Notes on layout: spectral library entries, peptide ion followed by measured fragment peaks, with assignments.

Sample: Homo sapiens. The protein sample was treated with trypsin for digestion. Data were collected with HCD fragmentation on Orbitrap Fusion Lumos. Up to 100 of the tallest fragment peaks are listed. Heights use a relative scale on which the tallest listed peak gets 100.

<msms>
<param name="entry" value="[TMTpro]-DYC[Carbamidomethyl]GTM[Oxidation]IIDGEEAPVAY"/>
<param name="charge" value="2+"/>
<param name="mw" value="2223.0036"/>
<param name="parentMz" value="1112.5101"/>
<mzs>110.988 114.438 115.717 115.918 115.921 116.072 116.263 123.069 123.741 138.055 138.870 138.989 143.520 153.761 155.700 166.806 167.933 169.133 169.337 169.705 169.711 170.146 171.113 175.119 178.406 178.412 181.508 182.081 186.077 197.128 199.786 213.124 215.985 248.876 250.192 253.118 268.165 283.346 302.098 305.177 339.202 395.121 420.241 438.775 442.200 447.390 449.240 451.205 459.354 491.712 515.718 520.277 524.725 567.269 572.260 581.267 583.306 619.107 637.806 666.866 715.340 743.338 758.475 800.357 873.414 883.392 901.404 929.767 934.568 961.135 984.441 988.195 1030.428 1048.439 1097.526 1161.523 1210.607 1274.608 1325.636 1389.633 1511.692 1640.734 1704.737 1711.774 1775.774 1822.204</mzs>
<intensities>1 2 1 2 2 2 1 2 2 4 2 2 2 2 2 2 2 47 2 3 3 2 3 2 100 44 2 3 2 27 3 3 2 2 2 5 25 3 5 3 3 4 8 2 7 3 25 3 3 3 27 3 7 4 4 7 9 3 3 3 4 10 7 7 3 6 15 4 3 3 7 3 4 32 12 22 11 16 9 10 5 6 5 6 6 7</intensities>
<ion>"" "" "" "" "" "" "" "" "" "" "" "" "" "" "" "" "" "" "" "" "" "" "" "" "" "" "" "y1" "" "" "" "" "" "" "" "y2" "int. APV" "" "int. DGE" "" "int. APVA" "" "b1" "" "" "" "y4" "" "" "" "" "y5" "" "" "" "" "b2" "" "" "" "a3" "b3" "" "b4" "a5" "b5-H2O" "b5" "" "" "" "b6-CH4SO" "" "b6-H2O" "b6" "b7-CH4SO" "b7" "b8-CH4SO" "b8" "b9-CH4SO" "b9" "b11-CH4SO" "b12-CH4SO" "b12" "b13-CH4SO" "b13" ""</ion>
</msms>
Match confidence: 0.99

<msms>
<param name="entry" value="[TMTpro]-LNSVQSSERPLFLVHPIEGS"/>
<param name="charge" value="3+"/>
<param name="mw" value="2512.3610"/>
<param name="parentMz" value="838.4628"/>
<mzs>110.071 110.074 120.081 136.076 178.400 178.404 178.410 183.149 211.144 230.170 233.180 235.119 243.134 256.093 274.103 292.113 305.214 323.225 330.192 340.187 348.203 397.208 418.299 442.273 451.320 484.240 502.251 520.302 532.343 541.342 564.405 584.333 619.374 621.298 639.310 653.357 654.426 656.716 662.049 663.473 671.379 677.368 685.909 693.370 703.732 718.442 725.463 732.093 741.425 744.428 758.426 766.934 767.435 784.439 795.791 802.797 803.450 810.491 810.541 817.961 831.961 846.500 874.508 888.004 888.502 911.540 924.038 929.008 929.514 929.737 937.536 938.036 978.033 984.564 992.568 996.602 1006.068 1006.565 1123.620 1177.123 1178.626 1179.624 1270.595 1300.711 1451.733 1458.768 1513.818 1514.812 1518.809 1520.825 1594.826 1714.921 1719.941 1822.304 1823.991 1847.066 1850.988 1853.989 1856.998 1875.057</mzs>
<intensities>34 2 3 2 3 15 46 27 12 5 2 6 2 5 5 6 5 3 4 13 2 4 6 3 9 4 30 3 3 4 8 2 3 8 4 6 5 2 2 3 9 3 2 3 4 6 6 11 4 2 4 2 2 7 2 8 3 3 2 2 22 3 13 4 71 2 10 2 3 2 4 100 2 2 15 3 2 40 3 3 2 3 2 2 2 2 2 5 3 4 2 3 4 4 2 4 2 2 4 4</intensities>
<ion>"imm H" "" "imm F" "" "" "" "" "int. PL-CO" "int. PL" "" "" "int. HP" "int. IE" "" "y3-H2O" "y3" "cleaved tag" "" "" "int. PIE" "int. HPI" "int. PIEG" "b1" "" "" "y5-H2O" "y5" "" "b2" "" "" "" "b3" "y6-H2O" "y6" "b9++" "" "" "" "" "" "" "" "b10-NH3++" "" "b4" "" "" "" "" "b11++" "" "" "" "" "" "" "" "" "" "b12++" "b5" "" "" "b13++" "" "" "" "" "" "" "b14++" "" "" "" "" "" "b15++" "" "" "" "" "" "" "" "" "" "" "" "" "" "" "" "" "" "a14" "" "" "" "b14"</ion>
</msms>
Match confidence: 0.99

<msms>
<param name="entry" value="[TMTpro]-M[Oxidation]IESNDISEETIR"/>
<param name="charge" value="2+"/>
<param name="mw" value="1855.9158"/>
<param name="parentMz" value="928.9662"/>
<mzs>120.081 175.119 178.405 178.412 212.102 230.170 305.214 388.251 447.325 452.250 501.335 518.293 630.379 694.376 734.367 825.917 847.451 853.947 868.934 874.954 887.960 896.465 896.966 919.961 921.453 946.479 1010.477 1059.565 1076.520 1123.563 1163.552 1217.563 1275.637 1292.595 1404.678 1405.679 1488.716 1560.748 1563.763 1614.768 1618.792 1619.783 1620.782 1630.791 1631.789 1632.787 1635.799 1636.802 1637.805 1664.795 1695.788 1696.787 1699.795 1700.799 1822.300</mzs>
<intensities>2 5 6 6 2 2 1 3 4 3 1 3 2 2 2 2 12 2 4 1 3 1 100 1 2 7 3 2 2 2 7 4 1 5 2 6 2 1 2 1 1 1 2 3 10 15 9 11 14 1 3 4 2 3 1</intensities>
<ion>"" "y1" "" "" "" "" "cleaved tag" "" "" "b1" "b2-CH4SO" "y4" "b3-CH4SO" "b3" "y6" "" "y7" "" "" "" "" "" "prec-CH4SO++" "prec-H2O++" "" "b6-CH4SO" "b6" "b7-CH4SO" "y9" "b7" "y10" "" "b9-CH4SO" "y11" "b10-CH4SO" "y12" "" "" "" "" "" "" "" "" "" "" "" "" "" "b12-H2O" "" "" "" "" ""</ion>
</msms>
Match confidence: 0.99